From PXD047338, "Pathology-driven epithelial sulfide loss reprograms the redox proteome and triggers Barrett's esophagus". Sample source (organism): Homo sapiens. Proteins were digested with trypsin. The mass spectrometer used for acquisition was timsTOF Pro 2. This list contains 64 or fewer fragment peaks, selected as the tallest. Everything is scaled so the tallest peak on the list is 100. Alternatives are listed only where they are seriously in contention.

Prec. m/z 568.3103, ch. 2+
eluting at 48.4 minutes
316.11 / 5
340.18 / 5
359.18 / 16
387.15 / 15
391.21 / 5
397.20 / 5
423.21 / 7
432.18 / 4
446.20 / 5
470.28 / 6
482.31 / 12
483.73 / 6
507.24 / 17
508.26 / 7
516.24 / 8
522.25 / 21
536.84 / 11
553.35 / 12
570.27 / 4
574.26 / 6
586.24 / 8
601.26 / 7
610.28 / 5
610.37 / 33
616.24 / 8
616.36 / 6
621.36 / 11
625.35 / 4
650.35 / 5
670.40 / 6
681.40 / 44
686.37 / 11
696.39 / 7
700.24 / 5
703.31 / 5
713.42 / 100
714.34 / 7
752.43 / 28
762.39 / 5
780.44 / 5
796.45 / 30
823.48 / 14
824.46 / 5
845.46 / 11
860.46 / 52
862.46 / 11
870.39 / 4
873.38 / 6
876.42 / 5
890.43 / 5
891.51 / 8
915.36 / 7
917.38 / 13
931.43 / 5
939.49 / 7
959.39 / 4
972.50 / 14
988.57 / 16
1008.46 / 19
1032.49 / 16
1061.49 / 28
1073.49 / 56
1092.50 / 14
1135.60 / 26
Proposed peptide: FKM(+15.99)PEINIK (high)
Theoretical neutral mass: 1134.6107 Da
Precursor mass error: -4.1 ppm
Intensity explained: 28%
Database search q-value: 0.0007
Organism: Homo sapiens
Peak identities: 340.18 int PEI, 423.21 b3, 616.36 y5, 696.39 y6-NH3, 713.42 y6, 762.39 b6, 796.45 y7-CH4SO, 860.46 y7, 876.42 b7, 972.50 b8-NH3, 988.57 y8